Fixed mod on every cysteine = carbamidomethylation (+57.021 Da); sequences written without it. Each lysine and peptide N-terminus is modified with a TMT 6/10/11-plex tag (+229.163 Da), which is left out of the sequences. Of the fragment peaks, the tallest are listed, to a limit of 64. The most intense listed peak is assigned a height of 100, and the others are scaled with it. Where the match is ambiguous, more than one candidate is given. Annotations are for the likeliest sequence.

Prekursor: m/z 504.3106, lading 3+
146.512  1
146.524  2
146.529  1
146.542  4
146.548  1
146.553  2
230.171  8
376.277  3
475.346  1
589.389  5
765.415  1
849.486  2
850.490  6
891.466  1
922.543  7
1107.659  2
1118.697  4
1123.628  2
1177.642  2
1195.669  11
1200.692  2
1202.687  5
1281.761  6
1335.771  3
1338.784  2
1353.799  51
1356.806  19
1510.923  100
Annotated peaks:
| m/z | ion |
|---|---|
| 376.277 | y1 +K |
| 475.346 | y2 +V |
| 589.389 | y3 +N |
| 1118.697 | y6 +GKD |
| 922.543 | b4 |
| 1510.923 | prec |
| 230.171 | whole tag |
Top hit: YGKDNVK
Match confidence: 0.90
PTMs: only the fixed ones; Calculated monoisotopic mass: 1509.9124 Da; Intensity explained: 50%; Cleavages seen: 4 of 6; Protein: Glutathione reductase, mitochondrial (Gsr, P47791); Protein positions: 413-419; Neutral mass: 1509.910 Da; Residues the ladder does not order: G2-D4

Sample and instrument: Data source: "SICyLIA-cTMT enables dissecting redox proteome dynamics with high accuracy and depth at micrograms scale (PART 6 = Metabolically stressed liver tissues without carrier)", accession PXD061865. Sample from Mus musculus. This study develops SICyLIA-TMT, which labels reduced and reversibly oxidized cysteines with light and heavy iodoacetamide and multiplexes samples with TMT, to quantify cysteine oxidation and protein levels together. This part measures liver tissue from leptin-deficient obese ob/ob mice and lean wild-type mice without a carrier channel, with all samples mixed in one TMT set. Experimental condition: strain: C57BL/6J background; material: liver; tmt channels: wild type and ob/ob mouse livers. Peptides were generated by digestion with trypsin. Run on Orbitrap Fusion Lumos. Charge deconvolution was applied to those fragments whose charge was readable.